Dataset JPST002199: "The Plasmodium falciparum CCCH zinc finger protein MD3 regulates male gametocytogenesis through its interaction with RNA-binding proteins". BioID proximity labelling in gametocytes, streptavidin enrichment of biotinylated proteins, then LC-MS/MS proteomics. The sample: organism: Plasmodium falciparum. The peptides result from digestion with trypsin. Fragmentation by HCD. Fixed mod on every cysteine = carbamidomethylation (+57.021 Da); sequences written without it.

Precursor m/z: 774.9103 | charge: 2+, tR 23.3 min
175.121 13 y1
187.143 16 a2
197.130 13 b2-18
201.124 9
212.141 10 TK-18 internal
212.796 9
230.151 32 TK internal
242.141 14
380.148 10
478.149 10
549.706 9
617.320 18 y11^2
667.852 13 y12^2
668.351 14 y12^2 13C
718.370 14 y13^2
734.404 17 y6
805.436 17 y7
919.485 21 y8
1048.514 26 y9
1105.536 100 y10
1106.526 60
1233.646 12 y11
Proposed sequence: LTTKGENAINNFAR, 0.99
PTMs: none | Calculated mass: 1547.8056 Da | Mass error: +0.3 ppm | Explained intensity: 73% | Bond coverage: 9 of 13 | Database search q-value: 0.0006 | Stretches of unproven order: I9-A13